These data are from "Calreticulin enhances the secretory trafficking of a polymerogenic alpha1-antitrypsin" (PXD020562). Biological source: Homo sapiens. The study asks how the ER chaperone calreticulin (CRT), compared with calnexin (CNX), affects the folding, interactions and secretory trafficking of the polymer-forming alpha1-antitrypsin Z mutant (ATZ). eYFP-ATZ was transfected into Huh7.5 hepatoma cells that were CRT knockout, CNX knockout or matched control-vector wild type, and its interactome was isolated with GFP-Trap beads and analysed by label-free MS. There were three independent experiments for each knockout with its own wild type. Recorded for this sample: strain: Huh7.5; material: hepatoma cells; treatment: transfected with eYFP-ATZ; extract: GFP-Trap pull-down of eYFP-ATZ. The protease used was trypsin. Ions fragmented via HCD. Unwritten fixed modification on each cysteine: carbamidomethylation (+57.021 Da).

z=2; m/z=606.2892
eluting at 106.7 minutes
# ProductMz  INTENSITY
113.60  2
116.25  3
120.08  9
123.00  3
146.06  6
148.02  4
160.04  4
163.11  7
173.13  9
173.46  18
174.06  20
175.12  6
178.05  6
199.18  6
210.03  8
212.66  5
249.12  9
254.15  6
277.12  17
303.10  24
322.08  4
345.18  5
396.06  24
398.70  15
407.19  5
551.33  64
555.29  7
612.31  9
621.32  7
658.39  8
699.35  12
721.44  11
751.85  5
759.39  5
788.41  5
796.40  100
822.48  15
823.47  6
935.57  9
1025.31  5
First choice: (ac)-MELPSGPGPER
How sure: 0.99
PTMs: acetylation on the N-terminus | Theoretical neutral mass: 1210.5652 Da | Precursor mass error: -1.1 ppm | Matched intensity: 40% | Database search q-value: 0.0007 | Measured neutral mass: 1210.564 Da | Order not fixed by the main ion series: P7-E10
Ion assignments:
y1+	175.12
y5+	555.29
y6+	612.31
y7+	699.35
y8+	796.40
y8++	398.70
b1+	174.06
b2+	303.10
a1+	146.06